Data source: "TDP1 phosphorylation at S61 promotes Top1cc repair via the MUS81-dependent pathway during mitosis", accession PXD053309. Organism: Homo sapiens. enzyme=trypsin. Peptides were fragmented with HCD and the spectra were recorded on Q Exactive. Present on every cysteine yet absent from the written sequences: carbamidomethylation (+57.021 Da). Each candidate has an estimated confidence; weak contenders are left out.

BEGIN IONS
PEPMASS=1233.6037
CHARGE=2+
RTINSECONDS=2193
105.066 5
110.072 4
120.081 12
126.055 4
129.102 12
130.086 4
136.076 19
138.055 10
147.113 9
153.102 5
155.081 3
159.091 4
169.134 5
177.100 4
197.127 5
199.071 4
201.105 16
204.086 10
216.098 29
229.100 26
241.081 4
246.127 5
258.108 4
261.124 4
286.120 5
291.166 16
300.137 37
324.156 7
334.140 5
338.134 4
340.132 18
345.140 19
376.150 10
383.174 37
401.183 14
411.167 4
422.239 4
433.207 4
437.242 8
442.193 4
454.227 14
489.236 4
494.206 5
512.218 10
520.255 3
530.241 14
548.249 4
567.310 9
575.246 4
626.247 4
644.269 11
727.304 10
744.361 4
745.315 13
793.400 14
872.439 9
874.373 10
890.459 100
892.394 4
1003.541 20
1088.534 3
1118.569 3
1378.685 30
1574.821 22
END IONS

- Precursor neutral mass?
  The value is 2465.193 Da, the product of (m/z − 1.00728) and 2.

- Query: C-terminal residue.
  Lysine, symbol K.

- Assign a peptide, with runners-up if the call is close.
  - SQEPMATFPVPYDLPPELYGSK (99%)

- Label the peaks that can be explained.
  890.459 y8; 300.137 int(PMA); 1378.685 y12; 216.098 b2; 229.100 int(PM); 1574.821 y14; 1003.541 y9; 345.140 b3; 136.076 immonium Y; 291.166 y3; 201.105 int(PM-CO); 454.227 y4; 401.183 int(PMAT); 793.400 y7; 745.315 b7; 120.081 immonium F; 129.102 y1-H2O; 644.269 b6; 874.373 b8-H2O; 376.150 int(PYD); 727.304 b7-H2O; 147.113 y1; 567.310 y5; 872.439 y8-H2O; 324.156 int(PPE); 169.134 int(PV-CO); 197.127 int(PV); 199.071 b2-NH3; 548.249 int(PMATF); 258.108 int(QE); 130.086 y1-NH3; 442.193 b4; 261.124 int(PY); 489.236 int(PYDL); 892.394 b8; 1118.569 y10

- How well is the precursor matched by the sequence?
  Taking 1233.5985 as the calculated m/z, the error equals +4.2 ppm.

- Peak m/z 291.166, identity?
  m/z 291.166 is identified as y3, representing the last 3 residues (GSK), charge 1+.

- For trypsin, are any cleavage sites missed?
  There are none.

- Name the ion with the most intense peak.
  The ion at m/z 890.459 is y8, corresponding to the last 8 residues (PPELYGSK), charge 1+.